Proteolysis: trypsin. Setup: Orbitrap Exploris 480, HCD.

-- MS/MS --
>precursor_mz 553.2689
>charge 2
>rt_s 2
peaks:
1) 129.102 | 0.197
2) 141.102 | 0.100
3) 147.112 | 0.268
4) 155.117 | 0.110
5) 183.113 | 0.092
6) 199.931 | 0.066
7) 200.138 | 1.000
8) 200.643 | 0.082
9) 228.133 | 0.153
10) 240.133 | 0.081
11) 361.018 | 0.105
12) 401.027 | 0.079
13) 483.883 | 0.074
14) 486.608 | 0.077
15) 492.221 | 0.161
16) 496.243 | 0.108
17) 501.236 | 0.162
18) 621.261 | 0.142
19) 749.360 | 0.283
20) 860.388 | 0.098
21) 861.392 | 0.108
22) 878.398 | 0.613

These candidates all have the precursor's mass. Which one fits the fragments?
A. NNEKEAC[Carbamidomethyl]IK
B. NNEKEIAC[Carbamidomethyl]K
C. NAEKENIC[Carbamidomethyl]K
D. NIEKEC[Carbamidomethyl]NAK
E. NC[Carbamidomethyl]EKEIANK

D

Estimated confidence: very high
What each peak is: 147.112 -> y1 | 492.221 -> y4 | 621.261 -> y5 | 749.360 -> y6 | 878.398 -> y7 | 496.243 -> y8++ | 228.133 -> b2 | 129.102 -> y1-H2O | 860.388 -> y7-H2O | 200.138 -> a2 | 861.392 -> y7-H2O isotope